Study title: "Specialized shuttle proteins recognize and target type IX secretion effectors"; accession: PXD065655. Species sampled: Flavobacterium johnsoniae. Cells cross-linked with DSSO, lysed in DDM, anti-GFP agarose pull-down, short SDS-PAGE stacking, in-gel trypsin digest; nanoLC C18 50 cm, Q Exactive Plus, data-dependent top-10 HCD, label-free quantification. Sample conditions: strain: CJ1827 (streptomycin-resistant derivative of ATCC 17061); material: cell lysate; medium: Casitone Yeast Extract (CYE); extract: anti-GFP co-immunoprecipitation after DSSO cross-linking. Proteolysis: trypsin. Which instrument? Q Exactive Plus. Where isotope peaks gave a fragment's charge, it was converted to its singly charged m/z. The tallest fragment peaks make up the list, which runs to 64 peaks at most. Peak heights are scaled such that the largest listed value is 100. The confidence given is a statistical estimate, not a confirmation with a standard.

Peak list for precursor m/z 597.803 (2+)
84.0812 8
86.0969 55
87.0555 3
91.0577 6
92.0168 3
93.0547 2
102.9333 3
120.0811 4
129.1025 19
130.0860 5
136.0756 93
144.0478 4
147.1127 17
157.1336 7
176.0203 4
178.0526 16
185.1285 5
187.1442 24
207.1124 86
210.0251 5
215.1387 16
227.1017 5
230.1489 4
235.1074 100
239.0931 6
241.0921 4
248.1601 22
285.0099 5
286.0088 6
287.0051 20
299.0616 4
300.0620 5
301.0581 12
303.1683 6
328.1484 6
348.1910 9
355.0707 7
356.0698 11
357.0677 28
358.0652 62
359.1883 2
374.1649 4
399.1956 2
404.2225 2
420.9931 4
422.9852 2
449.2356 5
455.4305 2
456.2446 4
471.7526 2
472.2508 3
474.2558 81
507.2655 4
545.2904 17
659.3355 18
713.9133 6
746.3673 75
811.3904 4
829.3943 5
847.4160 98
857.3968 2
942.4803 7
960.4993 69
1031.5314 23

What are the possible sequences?
YALTSNAPETK, 99%

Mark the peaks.
y1 +K at 147.1127; y2 +T at 248.1601; y4 +PE at 474.2558; y5 +A at 545.2904; y6 +N at 659.3355; y7 +S at 746.3673; y8 +T at 847.4160; y9 +L at 960.4993; y10 +A at 1031.5314; b2 +YA at 235.1074; b3 +L at 348.1910; b4 +T at 449.2356; y1-H2O at 129.1025; y1-NH3 at 130.0860; y2-H2O at 230.1489; y3-H2O at 359.1883; y4-H2O at 456.2446; y9-H2O at 942.4803; y9-H2O²⁺ at 471.7526; y10-H2O²⁺ at 507.2655; a2 at 207.1124; AL-CO internal at 157.1336; AL internal at 185.1285; LT-CO internal at 187.1442; LT internal at 215.1387; PE internal at 227.1017; PET internal at 328.1484; TSNA internal at 374.1649; imm. K-NH3 at 84.0812; imm. L/I at 86.0969; imm. N at 87.0555; imm. Y at 136.0756; y9-H2O²⁺ isotope at 472.2508

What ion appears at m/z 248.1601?
m/z 248.1601 corresponds to y2, i.e. the last 2 residues (TK), charge 1+.